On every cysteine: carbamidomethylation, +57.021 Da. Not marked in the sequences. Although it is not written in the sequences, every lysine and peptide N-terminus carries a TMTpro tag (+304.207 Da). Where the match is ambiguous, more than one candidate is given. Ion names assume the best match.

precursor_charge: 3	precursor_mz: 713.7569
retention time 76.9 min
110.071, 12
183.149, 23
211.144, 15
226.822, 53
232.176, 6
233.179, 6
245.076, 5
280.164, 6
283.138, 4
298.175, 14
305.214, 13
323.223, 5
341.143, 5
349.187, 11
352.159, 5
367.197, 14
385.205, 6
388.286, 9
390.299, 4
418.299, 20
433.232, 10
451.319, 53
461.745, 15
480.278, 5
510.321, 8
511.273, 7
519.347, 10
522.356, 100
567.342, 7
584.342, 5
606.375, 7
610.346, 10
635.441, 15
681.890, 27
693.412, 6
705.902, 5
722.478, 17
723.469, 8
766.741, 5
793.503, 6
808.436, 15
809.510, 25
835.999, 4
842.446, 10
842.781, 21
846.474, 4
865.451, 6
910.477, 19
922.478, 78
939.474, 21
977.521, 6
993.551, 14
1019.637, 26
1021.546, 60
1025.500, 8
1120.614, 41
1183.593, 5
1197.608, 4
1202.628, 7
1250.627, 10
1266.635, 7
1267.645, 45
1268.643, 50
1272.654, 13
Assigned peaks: [(451.319, "y1+ +K"), (522.356, "y2+ +A"), (635.441, "y3+ +I"), (722.478, "y4+ +S"), (809.510, "y5+ +S"), (1019.637, "y7+ +PL"), (510.321, "y7++"), (418.299, "b1+ +L"), (519.347, "b2+ +T"), (606.375, "b3+ +S"), (693.412, "b4+ +S"), (808.436, "b5+ +D"), (865.451, "b6+ +G"), (922.478, "b7+ +G"), (1021.546, "b8+ +V"), (1120.614, "b9+ +V"), (390.299, "a1+"), (993.551, "a8+"), (183.149, "internal PL-CO"), (211.144, "internal PL"), (280.164, "internal PLS-H2O"), (298.175, "internal PLS"), (385.205, "internal PLSS"), (305.214, "whole tag")]
What it could be:
#1 LTSSDGGVVPLSSIAK: very high
Mods: only the fixed ones
Formula: C82[13C]14H165N19[15N]4O30
Monoisotopic mass: 2138.2444 Da
Precursor mass error: +2.1 ppm
Intensity explained: 55%
Backbone bonds with an ion: 14 of 15
Observed mass: 2138.249 Da
Residues whose order the peaks leave open: P10-L11

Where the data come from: Protein digestion was performed with trypsin. Source instrument: Orbitrap Fusion Lumos.